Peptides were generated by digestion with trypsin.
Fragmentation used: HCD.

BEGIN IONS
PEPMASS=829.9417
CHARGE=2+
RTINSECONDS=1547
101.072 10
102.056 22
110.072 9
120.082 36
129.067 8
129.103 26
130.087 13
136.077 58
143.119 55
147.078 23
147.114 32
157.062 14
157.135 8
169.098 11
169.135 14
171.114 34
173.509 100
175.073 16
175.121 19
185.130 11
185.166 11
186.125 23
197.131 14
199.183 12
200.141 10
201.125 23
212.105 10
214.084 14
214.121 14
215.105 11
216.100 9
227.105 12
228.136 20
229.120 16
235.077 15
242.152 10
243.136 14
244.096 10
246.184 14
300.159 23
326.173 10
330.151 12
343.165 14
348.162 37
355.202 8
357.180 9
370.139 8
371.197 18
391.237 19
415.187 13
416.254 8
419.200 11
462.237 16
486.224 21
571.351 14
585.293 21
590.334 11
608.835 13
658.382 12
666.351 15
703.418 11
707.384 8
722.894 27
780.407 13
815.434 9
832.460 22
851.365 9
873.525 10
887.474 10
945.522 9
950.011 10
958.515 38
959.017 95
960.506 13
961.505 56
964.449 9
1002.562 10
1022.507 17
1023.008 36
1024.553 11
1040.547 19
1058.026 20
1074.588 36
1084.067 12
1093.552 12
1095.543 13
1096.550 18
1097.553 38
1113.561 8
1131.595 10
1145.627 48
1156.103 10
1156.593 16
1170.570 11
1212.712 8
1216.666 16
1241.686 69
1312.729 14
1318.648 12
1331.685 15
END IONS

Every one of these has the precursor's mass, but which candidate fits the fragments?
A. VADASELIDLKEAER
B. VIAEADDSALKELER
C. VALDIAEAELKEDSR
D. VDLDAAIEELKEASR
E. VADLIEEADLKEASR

It is D, VDLDAAIEELKEASR. Matched ions (b and y): 4 for A, 4 for B, 3 for C, 16 for D and 6 for E.

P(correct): 99%
Peak annotations: {"961.505": "y8+", "1145.627": "y10+", "1074.588": "y9+", "722.894": "y13++", "832.460": "y7+", "102.056": "immonium E", "585.293": "b6+", "175.121": "y1+", "462.237": "y4+", "1216.666": "y11+", "1331.685": "y12+", "666.351": "y12++", "780.407": "y14++", "608.835": "y11++", "590.334": "y5+", "703.418": "y6+", "215.105": "b2+", "815.434": "y7-NH3+"}